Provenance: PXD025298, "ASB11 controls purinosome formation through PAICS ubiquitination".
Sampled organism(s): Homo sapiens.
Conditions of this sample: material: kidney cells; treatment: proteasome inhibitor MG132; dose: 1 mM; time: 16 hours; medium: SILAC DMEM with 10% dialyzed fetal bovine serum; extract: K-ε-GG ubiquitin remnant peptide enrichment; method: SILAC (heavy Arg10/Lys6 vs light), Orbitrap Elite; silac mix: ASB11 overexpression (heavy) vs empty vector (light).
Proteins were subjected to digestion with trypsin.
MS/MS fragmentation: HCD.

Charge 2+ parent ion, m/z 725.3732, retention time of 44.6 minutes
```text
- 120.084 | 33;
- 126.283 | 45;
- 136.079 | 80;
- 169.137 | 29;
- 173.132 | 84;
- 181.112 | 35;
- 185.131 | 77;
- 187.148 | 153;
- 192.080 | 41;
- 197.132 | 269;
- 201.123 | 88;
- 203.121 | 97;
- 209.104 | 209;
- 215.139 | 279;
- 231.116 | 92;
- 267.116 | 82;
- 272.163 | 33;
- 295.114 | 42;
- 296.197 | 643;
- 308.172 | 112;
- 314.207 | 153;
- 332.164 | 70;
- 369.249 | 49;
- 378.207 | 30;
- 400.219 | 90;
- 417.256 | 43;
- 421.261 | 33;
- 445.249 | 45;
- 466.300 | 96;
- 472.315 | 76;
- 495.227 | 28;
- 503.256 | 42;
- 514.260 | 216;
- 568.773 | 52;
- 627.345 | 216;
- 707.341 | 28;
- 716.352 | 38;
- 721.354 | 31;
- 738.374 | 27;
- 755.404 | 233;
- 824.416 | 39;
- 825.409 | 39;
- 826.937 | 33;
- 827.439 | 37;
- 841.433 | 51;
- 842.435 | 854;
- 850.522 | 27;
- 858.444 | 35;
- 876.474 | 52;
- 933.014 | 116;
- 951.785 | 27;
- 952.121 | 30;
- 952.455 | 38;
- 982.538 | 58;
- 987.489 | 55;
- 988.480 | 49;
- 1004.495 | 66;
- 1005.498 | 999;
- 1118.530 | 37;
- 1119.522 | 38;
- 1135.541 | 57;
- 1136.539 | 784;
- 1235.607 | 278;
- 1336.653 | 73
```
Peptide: LTVMYSQINGASR[Label:13C(6)15N(4)]
Assignment confidence: 99%
Mods: a heavy SILAC label on R13; Elemental formula: C55[13C]6H102N14[15N]4O20S; Monoisotopic mass: 1448.7321 Da; Precursor error: -0.2 ppm; Bond coverage: 10 of 12; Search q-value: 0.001; Protein: E3 ubiquitin/ISG15 ligase TRIM25 (TRIM25, Q14258); Location: 206-218; Taxon: Homo sapiens; Precursor neutral mass: 1448.732 Da; Stretches of unproven order: G10-A11, S12-R13
What each peak is: 173.132 = internal-TV-CO; 201.123 = internal-TV; 203.121 = internal-VM-CO; 215.139 = b2; 231.116 = internal-VM; 267.116 = internal-MY-CO; 272.163 = y2; 295.114 = internal-MY; 296.197 = b3-H2O; 314.207 = b3; 332.164 = internal-TVM; 378.207 = y7 2+; 400.219 = y4; 417.256 = a4; 445.249 = b4; 495.227 = internal-TVMY; 503.256 = y9 2+; 514.260 = y5; 568.773 = y10 2+; 627.345 = y6; 738.374 = y7-NH3; 755.404 = y7; 824.416 = y8-H2O; 825.409 = y8-NH3; 842.435 = y8; 987.489 = y9-H2O; 988.480 = y9-NH3; 1005.498 = y9; 1118.530 = y10-H2O; 1119.522 = y10-NH3; 1136.539 = y10; 1235.607 = y11; 1336.653 = y12